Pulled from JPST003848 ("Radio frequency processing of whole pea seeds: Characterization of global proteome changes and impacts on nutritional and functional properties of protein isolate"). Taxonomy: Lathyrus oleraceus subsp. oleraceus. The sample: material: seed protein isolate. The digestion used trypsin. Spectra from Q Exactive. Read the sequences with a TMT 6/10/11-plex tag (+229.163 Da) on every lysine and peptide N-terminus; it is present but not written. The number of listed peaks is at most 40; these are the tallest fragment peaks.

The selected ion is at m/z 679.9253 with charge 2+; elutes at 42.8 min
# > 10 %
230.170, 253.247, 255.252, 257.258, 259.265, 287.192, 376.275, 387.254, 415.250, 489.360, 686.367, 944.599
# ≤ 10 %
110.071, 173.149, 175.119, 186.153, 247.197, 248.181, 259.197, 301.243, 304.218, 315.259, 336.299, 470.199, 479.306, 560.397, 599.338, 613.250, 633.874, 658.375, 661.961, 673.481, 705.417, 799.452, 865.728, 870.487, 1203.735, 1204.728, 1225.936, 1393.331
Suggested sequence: GQPSSLALK
P(correct): 0.99
Modifications: only the fixed ones; Elemental formula: C55[13C]8H109N13[15N]2O17; Calculated monoisotopic mass: 1357.8335 Da; Bond coverage: 7 of 8; Observed mass: 1357.836 Da; Order not fixed by the main ion series: P3-S4
Assigned peaks: 230.170 whole tag; 259.197 a1; 287.192 b1; 376.275 y1; 387.254 a2; 415.250 b2; 489.360 y2; 560.397 y3; 599.338 b4; 658.375 a5; 673.481 y4; 686.367 b5; 799.452 b6; 870.487 b7; 944.599 y7